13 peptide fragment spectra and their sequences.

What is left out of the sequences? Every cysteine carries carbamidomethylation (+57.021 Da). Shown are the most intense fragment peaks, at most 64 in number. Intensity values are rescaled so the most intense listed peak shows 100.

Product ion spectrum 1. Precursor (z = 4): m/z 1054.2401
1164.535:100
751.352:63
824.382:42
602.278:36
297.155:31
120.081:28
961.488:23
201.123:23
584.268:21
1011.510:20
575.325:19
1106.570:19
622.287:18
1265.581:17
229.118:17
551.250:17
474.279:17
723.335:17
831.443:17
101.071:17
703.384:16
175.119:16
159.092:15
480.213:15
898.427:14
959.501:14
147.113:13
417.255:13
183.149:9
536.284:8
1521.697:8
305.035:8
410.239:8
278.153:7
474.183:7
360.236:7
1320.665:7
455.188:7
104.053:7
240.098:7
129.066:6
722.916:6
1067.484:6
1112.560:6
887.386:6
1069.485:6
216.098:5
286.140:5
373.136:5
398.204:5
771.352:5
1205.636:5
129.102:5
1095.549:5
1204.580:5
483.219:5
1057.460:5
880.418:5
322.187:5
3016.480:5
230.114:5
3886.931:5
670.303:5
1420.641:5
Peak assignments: y1 = 147.113; y2 = 278.153; y4 = 480.213; y5 = 551.250; y6 = 622.287; y7 = 723.335; y8 = 824.382; y10 = 1067.484; y11 = 1164.535; y12 = 1265.581; y1-H2O = 129.102; a3 = 286.140; int AAS = 230.114; int PQA = 297.155; int DEQ = 373.136; int TPQA = 398.204; int PQAL = 410.239; int DEQT = 474.183; immonium Q = 101.071; immonium M = 104.053; immonium F = 120.081; immonium W = 159.092
Sequence: PESKDLGSQTPQALTFNDGM(ox)SEVKDEQTPGWTTAASDMK
ID confidence: 90%
Alternative assignments: none

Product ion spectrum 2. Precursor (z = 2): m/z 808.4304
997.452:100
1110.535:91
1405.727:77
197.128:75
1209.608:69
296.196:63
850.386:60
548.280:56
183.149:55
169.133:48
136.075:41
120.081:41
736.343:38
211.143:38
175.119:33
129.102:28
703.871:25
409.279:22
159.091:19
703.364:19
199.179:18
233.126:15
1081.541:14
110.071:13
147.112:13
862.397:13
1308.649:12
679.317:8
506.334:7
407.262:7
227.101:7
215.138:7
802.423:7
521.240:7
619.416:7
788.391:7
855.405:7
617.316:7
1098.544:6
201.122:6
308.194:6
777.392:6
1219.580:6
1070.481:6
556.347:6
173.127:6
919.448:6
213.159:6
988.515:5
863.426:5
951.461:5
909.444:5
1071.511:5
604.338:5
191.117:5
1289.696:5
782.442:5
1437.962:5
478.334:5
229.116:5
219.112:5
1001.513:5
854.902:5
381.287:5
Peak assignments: y1 = 175.119; y4 = 548.280; y5 = 679.317; y6 = 736.343; y7 = 850.386; y8 = 997.452; y9 = 1110.535; y10 = 1209.608; y12 = 1405.727; y12++ = 703.364; b2 = 211.143; b3 = 308.194; b4 = 407.262; b5 = 506.334; b6 = 619.416; a2 = 183.149; a5 = 478.334; int PV-CO = 169.133; int PV = 197.128; int VL = 213.159; int PVV = 296.196; int LPVV = 409.279; int PVVLF = 556.347; immonium F = 120.081; y12++ M+1 = 703.871
Sequence: PLPVVLFNGMPFER
ID confidence: 90%
Alternative assignments: none

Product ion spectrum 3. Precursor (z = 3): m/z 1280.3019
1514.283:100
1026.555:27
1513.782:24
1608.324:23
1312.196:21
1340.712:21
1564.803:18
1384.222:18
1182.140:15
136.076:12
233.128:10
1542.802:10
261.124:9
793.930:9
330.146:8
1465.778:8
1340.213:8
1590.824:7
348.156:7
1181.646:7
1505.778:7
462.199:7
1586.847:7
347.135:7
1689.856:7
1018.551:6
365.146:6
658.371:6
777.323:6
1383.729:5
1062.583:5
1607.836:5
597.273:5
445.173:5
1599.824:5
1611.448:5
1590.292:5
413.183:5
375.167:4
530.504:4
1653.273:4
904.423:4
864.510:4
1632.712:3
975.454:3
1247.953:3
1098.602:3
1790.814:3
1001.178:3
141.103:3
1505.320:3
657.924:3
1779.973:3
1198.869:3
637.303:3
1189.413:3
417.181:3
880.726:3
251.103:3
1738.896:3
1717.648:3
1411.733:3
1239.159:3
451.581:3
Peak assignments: y5 = 658.371; y13 = 1586.847; y13++ = 793.930; y18++ = 1026.555; y22++ = 1181.646; y25++ = 1340.213; y26++ = 1383.729; y28++ = 1513.782; y30++ = 1607.836; b2 = 251.103; b3 = 365.146; b4 = 462.199; y9-NH3 = 1098.602; b3-H2O = 347.135; b4-NH3 = 445.173; int PYS-H2O = 330.146; int PYS = 348.156; int NPY = 375.167; immonium Y = 136.076; y22++ M+1 = 1182.140; y25++ M+1 = 1340.712
Sequence: YSNPYSTPYSGPYPAAAPPLSAPNYPTISRPLICR
ID confidence: 90%
Alternative assignments: none

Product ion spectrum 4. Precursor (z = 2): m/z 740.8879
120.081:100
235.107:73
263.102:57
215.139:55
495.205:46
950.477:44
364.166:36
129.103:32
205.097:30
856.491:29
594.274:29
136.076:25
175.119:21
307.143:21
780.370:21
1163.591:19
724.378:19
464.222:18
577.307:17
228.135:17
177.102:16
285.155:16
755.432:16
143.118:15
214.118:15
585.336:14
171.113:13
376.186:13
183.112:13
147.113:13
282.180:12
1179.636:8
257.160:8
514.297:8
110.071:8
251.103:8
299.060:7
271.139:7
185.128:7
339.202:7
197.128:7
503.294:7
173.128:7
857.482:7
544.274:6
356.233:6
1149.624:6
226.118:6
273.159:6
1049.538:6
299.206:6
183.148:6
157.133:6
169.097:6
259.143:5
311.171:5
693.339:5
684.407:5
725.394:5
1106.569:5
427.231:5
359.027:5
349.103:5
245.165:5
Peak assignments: y1 = 147.113; y2 = 307.143; y3 = 364.166; y4 = 495.205; y5 = 594.274; y6 = 693.339; y7 = 780.370; y9 = 950.477; y10 = 1049.538; y11 = 1106.569; y12 = 1163.591; b2 = 205.097; y1-H2O = 129.103; a2 = 177.102; int GGV = 214.118; int GLG = 228.135; int GGVG = 271.139; int GLGG = 285.155; immonium F = 120.081
Sequence: FGLGGVGLSVVMGCK
ID confidence: 99%
Alternative assignments: none

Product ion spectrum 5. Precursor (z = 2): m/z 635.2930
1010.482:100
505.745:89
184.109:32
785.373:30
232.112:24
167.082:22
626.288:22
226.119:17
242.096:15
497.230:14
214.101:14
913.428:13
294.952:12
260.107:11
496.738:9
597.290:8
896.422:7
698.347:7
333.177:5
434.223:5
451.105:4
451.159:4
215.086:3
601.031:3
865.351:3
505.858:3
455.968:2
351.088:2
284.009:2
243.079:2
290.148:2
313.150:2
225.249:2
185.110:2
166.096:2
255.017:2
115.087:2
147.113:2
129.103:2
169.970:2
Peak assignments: y1 = 147.113; y3 = 333.177; y4 = 434.223; y5 = 597.290; y7 = 785.373; y8 = 913.428; y9 = 1010.482; y9++ = 505.745; b2 = 260.107; y1-H2O = 129.103; y9-H2O++ = 496.738; y9-NH3++ = 497.230; b2-H2O = 242.096; b2-NH3 = 243.079; a2 = 232.112; precursor-H2O++ = 626.288; int PQ = 226.119; int PQS = 313.150
Sequence: QMPQSTYTGEK
ID confidence: 99%
Alternative assignments: none

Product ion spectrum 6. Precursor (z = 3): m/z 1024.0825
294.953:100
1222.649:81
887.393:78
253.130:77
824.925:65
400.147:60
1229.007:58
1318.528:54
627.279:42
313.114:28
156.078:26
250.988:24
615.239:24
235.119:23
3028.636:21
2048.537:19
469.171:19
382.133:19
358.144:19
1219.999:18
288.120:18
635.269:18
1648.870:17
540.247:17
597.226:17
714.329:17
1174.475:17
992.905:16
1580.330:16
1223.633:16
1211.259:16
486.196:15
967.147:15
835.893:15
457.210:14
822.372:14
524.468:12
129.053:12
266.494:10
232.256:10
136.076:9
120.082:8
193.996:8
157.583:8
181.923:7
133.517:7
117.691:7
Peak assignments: y1 = 156.078; y2 = 253.130; y5 = 540.247; y6 = 627.279; y8 = 887.393; y11 = 1174.475; y13 = 1318.528; b4 = 313.114; b5 = 400.147; b7 = 615.239; y2-H2O = 235.119; y23-NH3++ = 1219.999; b5-H2O = 382.133; b6-H2O = 469.171; b7-H2O = 597.226; int SAE = 288.120; int PME = 358.144; int PYSSAE = 635.269; immonium F = 120.082; immonium Y = 136.076
Sequence: (pyro)-QGSGSSQPMEVQEGYGFGSGDDPYSSAEPH
ID confidence: 90%
Alternative assignments: none

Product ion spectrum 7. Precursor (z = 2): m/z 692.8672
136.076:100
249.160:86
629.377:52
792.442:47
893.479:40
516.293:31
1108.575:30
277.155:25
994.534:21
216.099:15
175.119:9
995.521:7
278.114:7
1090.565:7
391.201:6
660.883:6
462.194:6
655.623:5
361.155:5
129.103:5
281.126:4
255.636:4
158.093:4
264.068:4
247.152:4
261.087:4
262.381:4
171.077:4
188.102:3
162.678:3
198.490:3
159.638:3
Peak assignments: y1 = 175.119; y4 = 516.293; y5 = 629.377; y6 = 792.442; y7 = 893.479; y8 = 994.534; y9 = 1108.575; b2 = 277.155; b3 = 391.201; y1-NH3 = 158.093; y9-H2O = 1090.565; a2 = 249.160; int NT-CO = 188.102; int NT = 216.099; int YN = 278.114; immonium Y = 136.076
Sequence: IYNTTYLNVQR
ID confidence: 99%
Alternative assignments: none

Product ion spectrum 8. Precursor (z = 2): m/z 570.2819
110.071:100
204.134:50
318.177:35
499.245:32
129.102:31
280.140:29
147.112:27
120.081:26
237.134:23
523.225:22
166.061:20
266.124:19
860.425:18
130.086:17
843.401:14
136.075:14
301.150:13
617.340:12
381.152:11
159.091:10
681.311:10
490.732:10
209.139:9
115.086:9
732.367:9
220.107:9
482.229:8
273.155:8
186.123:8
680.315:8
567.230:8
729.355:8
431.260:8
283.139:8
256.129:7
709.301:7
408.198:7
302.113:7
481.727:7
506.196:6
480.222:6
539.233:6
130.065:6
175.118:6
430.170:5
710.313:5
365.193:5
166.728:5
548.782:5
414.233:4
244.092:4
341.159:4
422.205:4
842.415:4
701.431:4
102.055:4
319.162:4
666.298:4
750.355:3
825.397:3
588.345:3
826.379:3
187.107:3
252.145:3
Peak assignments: y1 = 147.112; y2 = 204.134; y3 = 318.177; y4 = 431.260; y5 = 617.340; y6 = 732.367; y7 = 860.425; y8++ = 499.245; b2 = 280.140; b3 = 408.198; b4 = 523.225; b5 = 709.301; y1-H2O = 129.102; y1-NH3 = 130.086; y2-H2O = 186.123; y2-NH3 = 187.107; y3-NH3 = 301.150; y4-NH3 = 414.233; y7-H2O = 842.415; y7-NH3 = 843.401; y7-NH3++ = 422.205; y8-NH3++ = 490.732; b4-NH3 = 506.196; a1 = 115.086; a2 = 252.145; a5 = 681.311; int QD = 244.092; int HQ = 266.124; int DW = 302.113; int HQD = 381.152; int QDW = 430.170; int HQDW = 567.230; immonium H = 110.071; immonium W = 159.091
Sequence: (carb)-VHQDWLNGK
ID confidence: 99%
Alternative assignments: none

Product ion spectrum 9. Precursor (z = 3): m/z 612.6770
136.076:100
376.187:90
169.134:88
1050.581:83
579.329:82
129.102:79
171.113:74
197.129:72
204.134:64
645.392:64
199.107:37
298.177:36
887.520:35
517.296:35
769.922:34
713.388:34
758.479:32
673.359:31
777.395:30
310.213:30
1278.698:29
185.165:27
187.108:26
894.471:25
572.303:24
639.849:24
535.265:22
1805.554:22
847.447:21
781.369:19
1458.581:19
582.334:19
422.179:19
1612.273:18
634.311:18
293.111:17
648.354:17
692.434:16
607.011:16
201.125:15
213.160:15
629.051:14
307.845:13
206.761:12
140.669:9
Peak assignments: y2 = 204.134; y5 = 517.296; y6 = 645.392; y7 = 758.479; y8 = 887.520; y9 = 1050.581; y10++ = 582.334; y11 = 1278.698; y11++ = 639.849; y12++ = 713.388; y13++ = 769.922; b2 = 199.107; b3 = 298.177; b6 = 673.359; y2-NH3 = 187.108; a2 = 171.113; precursor-NH3+++ = 607.011; int PV-CO = 169.134; int VL-CO = 185.165; int PV = 197.129; int VL = 213.160; int YE = 293.111; int PVL = 310.213; int LFD = 376.187; int PVLFD = 572.303; immonium Y = 136.076
Sequence: TPVLFDIYEIKEAIKG
ID confidence: 99%
Alternative assignments: none

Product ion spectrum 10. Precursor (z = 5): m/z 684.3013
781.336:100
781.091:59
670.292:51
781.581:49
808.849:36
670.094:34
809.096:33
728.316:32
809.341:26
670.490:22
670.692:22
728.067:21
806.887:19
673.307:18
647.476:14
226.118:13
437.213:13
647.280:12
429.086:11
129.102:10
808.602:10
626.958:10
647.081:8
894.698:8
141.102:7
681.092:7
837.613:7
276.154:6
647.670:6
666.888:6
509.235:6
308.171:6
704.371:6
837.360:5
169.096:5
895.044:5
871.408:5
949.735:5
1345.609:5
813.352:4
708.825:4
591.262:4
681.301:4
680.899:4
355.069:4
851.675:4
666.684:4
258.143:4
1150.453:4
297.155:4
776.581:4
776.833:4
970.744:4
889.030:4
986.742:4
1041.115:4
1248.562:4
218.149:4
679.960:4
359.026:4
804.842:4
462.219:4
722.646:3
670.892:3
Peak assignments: y2 = 276.154; y4 = 462.219; y5 = 591.262; y10 = 1150.453; y18+++ = 722.646; y21+++ = 851.675; y22+++ = 894.698; y26+++ = 1041.115; y28^5 = 670.094; b2 = 169.096; b3 = 297.155; b5 = 509.235; y1-H2O = 129.102; y2-H2O = 258.143; a2 = 141.102; precursor-NH3^5 = 680.899; y28^5 M+1 = 670.292; y28^5 M+2 = 670.490; y28^5 M+3 = 670.692
Sequence: APQPDVKEEEEEKEEEKDKGDEEEEGEEK
ID confidence: 90%
Alternative assignments: none

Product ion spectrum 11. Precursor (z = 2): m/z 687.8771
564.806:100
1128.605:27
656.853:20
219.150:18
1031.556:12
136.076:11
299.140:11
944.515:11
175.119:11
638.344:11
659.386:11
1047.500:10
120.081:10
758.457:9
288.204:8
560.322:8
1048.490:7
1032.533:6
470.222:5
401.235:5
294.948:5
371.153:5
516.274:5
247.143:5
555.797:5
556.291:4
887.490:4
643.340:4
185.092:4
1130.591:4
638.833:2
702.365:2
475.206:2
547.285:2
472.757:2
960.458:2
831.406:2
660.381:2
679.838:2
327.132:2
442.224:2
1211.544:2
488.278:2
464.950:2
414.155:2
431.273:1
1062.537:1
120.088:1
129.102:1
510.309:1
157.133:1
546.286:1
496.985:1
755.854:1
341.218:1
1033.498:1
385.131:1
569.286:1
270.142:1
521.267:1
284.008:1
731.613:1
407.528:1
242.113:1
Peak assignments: y1 = 175.119; y3 = 431.273; y4 = 560.322; y5 = 659.386; y6 = 758.457; y7 = 887.490; y8 = 944.515; y8++ = 472.757; y9 = 1031.556; y9++ = 516.274; y10 = 1128.605; y10++ = 564.806; y11++ = 638.344; b2 = 247.143; y10-H2O++ = 555.797; y10-NH3++ = 556.291; a2 = 219.150; int PS = 185.092; int PSG = 242.113; int PSGEV = 470.222; immonium F = 120.081
Sequence: VFPSGEVVEQKR
ID confidence: 99%
Alternative assignments: none

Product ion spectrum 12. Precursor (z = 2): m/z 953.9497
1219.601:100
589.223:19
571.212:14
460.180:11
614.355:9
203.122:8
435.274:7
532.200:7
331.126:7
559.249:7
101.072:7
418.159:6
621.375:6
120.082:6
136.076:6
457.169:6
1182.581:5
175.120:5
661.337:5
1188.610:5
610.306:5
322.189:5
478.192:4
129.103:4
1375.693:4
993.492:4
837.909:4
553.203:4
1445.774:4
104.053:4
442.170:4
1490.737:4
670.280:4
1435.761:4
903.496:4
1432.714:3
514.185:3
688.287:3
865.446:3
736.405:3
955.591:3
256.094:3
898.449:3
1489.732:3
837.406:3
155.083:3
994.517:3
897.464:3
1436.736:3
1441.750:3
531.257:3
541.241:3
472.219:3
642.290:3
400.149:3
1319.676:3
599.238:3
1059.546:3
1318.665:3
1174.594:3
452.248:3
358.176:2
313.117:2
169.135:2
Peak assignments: y1 = 175.120; y2 = 322.189; y3 = 435.274; y5 = 621.375; y6 = 736.405; y7 = 865.446; y10 = 1219.601; y10++ = 610.306; y11 = 1318.665; y12 = 1375.693; y13 = 1432.714; y14 = 1489.732; b4 = 331.126; b5 = 418.159; b7 = 532.200; b8 = 589.223; b9 = 688.287; b3-H2O = 256.094; b4-H2O = 313.117; b5-H2O = 400.149; b6-H2O = 457.169; b8-H2O = 571.212; b9-H2O = 670.280; immonium Q = 101.072; immonium F = 120.082; y11 M+1 = 1319.676; y14 M+1 = 1490.737
Sequence: (ac)-SSGGSGGGVPEQEDSVLFR
ID confidence: 99%
Alternative assignments: none

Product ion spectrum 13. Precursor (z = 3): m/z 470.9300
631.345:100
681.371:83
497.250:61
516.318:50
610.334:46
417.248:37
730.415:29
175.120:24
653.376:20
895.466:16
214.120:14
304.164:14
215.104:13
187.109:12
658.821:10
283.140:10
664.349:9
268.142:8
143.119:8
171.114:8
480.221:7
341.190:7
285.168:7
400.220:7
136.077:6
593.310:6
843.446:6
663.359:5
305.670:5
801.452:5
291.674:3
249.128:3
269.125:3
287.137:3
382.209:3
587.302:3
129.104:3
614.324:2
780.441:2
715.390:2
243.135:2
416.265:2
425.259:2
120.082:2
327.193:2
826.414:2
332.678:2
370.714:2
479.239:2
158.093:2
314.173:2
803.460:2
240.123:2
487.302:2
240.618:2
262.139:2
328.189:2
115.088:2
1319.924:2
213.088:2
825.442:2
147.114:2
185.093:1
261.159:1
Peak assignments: y1 = 175.120; y2 = 304.164; y3 = 417.248; y4 = 516.318; y5 = 631.345; y6 = 730.415; y7 = 801.452; b2 = 285.168; b4 = 497.250; b4++ = 249.128; b5 = 610.334; b5++ = 305.670; b6 = 681.371; b6++ = 341.190; b7 = 780.441; b8 = 895.466; y1-NH3 = 158.093; y2-NH3 = 287.137; y3-NH3 = 400.220; y5-NH3 = 614.324; b2-NH3 = 268.142; b4-H2O = 479.239; b4-NH3 = 480.221; b4-H2O++ = 240.123; b4-NH3++ = 240.618; b5-NH3 = 593.310; b6-H2O = 663.359; b6-NH3 = 664.349; b6-NH3++ = 332.678; b7-NH3++ = 382.209; a6 = 653.376; int AV-CO = 143.119; int AV = 171.114; int PD-CO = 185.093; int VD-CO = 187.109; int PD = 213.088; int VD = 215.104; int LE = 243.135; int VDV = 314.173; int DVL = 328.189
Sequence: QRPDLAVDVLER
ID confidence: 99%
Alternative assignments: none

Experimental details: Biological source: Homo sapiens. MS/MS fragmentation: HCD.